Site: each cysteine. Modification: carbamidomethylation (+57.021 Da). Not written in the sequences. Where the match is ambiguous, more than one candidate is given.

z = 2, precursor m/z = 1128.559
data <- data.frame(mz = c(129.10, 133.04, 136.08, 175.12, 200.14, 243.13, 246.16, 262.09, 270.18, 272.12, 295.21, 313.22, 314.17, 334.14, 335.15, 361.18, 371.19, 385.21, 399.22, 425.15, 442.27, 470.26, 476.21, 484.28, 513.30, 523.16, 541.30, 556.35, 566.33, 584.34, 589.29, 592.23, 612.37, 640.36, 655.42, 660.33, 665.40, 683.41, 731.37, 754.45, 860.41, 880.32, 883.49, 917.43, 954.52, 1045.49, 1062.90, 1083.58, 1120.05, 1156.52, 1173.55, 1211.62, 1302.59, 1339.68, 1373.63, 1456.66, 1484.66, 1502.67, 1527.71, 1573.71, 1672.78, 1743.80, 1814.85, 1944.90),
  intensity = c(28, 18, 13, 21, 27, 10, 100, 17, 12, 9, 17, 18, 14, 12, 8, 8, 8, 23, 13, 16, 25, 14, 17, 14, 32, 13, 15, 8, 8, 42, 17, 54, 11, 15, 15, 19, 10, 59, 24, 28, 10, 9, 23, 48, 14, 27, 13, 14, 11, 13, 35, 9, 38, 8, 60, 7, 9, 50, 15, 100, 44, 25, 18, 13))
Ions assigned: y_1 +R (175.12), y_2 +A (246.16), y_3 +D (361.18), y_4 +S[Formyl] (476.21), y_5 +L (589.29), y_6 +A (660.33), y_7 +A (731.37), y_8 +E (860.41), y_9 +G (917.43), y_10 +Q (1045.49), y_11 +Q (1173.55), y_12 +E (1302.59), y_13 +A (1373.63), y_14 +E (1502.67), y_15 +A (1573.71), y_16 +V (1672.78), y_17 +A (1743.80), y_18 +A (1814.85), b_2 +AK (200.14), b_3 +L (313.22), b_4 +E (442.27), b_5 +A (513.30), b_6 +A (584.34), b_7 +V (683.41), b_8 +A (754.45), b_9 +E (883.49), b_10 +A (954.52), b_11 +E (1083.58), b_12 +Q (1211.62), b_13 +Q (1339.68), y_11-NH3 (1156.52), y_14-H2O (1484.66), b_3-H2O (295.21), b_6-H2O (566.33), b_7-H2O (665.40), a_6 (556.35), p-NH3 2+ (1120.05), int. LE (243.13), int. EAA (272.12), int. LEA (314.17), int. EAAV (371.19), int. LEAA (385.21)
Putative IDs:
  AKLEAAVAEAEQQGEAALS[Formyl]DAR 90%
Modified residues: formylation on S19; Chemical formula: C93H154N28O37; Theoretical neutral mass: 2255.1030 Da; Share of listed intensity explained: 76%; Bond coverage: 20 of 21; Protein's organism: Homo sapiens; Measured neutral mass: 2255.103 Da; Residues the ladder does not order: A1-K2

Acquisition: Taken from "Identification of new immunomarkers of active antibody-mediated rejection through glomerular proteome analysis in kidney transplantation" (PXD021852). Species sampled: Homo sapiens. The sample: material: laser-microdissected glomeruli from FFPE kidney allograft biopsy. The digest was prepared with trypsin. Acquisition was done on Orbitrap Fusion Lumos.